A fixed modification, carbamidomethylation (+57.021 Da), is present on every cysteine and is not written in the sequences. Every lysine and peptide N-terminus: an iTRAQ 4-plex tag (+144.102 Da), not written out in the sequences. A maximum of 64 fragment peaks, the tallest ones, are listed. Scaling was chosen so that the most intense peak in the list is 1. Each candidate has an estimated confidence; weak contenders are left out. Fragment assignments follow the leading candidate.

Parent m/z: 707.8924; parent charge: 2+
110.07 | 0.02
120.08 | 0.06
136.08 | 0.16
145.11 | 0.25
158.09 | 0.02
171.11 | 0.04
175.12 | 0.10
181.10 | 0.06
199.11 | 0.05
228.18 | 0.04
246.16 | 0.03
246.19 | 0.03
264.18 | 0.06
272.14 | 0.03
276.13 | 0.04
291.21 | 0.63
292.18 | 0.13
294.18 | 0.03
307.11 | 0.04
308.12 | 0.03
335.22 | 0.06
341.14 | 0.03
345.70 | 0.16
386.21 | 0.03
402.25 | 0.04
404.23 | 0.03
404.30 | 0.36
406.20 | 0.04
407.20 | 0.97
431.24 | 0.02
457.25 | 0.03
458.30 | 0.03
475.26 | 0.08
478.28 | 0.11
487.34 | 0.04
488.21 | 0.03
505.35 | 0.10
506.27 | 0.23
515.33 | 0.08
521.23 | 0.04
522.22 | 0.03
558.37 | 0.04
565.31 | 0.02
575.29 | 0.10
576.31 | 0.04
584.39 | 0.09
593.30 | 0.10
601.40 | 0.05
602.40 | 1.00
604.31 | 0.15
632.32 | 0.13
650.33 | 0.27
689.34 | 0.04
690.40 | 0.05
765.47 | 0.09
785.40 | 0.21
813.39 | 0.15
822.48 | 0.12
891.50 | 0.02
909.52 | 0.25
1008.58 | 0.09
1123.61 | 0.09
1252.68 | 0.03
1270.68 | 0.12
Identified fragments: 291.21 is y1 +K | 404.30 is y2 +I | 505.35 is y3 +T | 602.40 is y4 +P | 765.47 is y5 +Y | 822.48 is y6 +G | 909.52 is y7 +S | 1008.58 is y8 +V | 1123.61 is y9 +D | 292.18 is b1 +F | 407.20 is b2 +D | 506.27 is b3 +V | 593.30 is b4 +S | 650.33 is b5 +G | 813.39 is b6 +Y | 487.34 is y3-H2O | 584.39 is y4-H2O | 891.50 is y7-H2O | 575.29 is b4-H2O | 632.32 is b5-H2O | 264.18 is a1 | 478.28 is a3 | 565.31 is a4 | 785.40 is a6 | 171.11 is int(PT-CO) | 181.10 is int(PT-H2O) | 199.11 is int(PT) | 308.12 is int(SGY) | 120.08 is imm(F) | 136.08 is imm(Y) | 145.11 is intact tag
Ranking:
  FDVSGYPTIK - 50%
  FDVSGYPTLK - 50%
I/L variants: identical fragment masses.
Neutral mass: 1413.770 Da

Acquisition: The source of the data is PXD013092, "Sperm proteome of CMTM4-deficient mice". The sample was taken from Mus musculus. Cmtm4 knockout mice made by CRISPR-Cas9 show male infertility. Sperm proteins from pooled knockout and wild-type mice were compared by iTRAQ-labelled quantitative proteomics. Sample conditions: material: sperm; itraq mix: Cmtm4 knockout and wild type. Protease: trypsin. The instrument was Q Exactive.